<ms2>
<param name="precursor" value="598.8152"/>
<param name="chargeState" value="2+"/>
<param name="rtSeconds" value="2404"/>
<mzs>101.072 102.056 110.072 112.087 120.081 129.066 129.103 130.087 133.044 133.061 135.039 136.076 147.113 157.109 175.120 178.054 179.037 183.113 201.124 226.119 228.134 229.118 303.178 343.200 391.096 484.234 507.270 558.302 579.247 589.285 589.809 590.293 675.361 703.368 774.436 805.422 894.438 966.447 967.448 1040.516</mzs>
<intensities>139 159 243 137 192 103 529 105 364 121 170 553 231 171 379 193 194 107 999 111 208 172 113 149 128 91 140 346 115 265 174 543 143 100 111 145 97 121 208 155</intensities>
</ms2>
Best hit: RPPWEVEGAR
Certainty: low, 55%
Measured neutral mass: 1195.616 Da
Fragment matches:
- 102.06: imm. E
- 112.09: imm. R-NH3
- 157.11: y1-H2O
- 175.12: y1
- 303.18: y3
- 589.81: p-H2O^2
- 590.29: p-NH3^2
- 894.44: b7
- 1040.52: y9

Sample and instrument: The sample is from Homo sapiens. The study asks how oncogenic NRAS Q61 mutants are stabilised in melanoma and identifies CK1δ and the deubiquitinase USP46 as regulators. Tandem affinity purification coupled to mass spectrometry was used to find interactors of FLAG-S-tagged NRAS Q61R and USP46, compared with an empty vector control, in melanoma cells. Sample details: strain: SK-MEL-103; material: cells; treatment: bait: empty vector (FLAG-S); extract: tandem affinity purification (anti-FLAG then S-protein). Peptides were generated by digestion with trypsin. Recorded with HCD fragmentation (instrument: Q Exactive).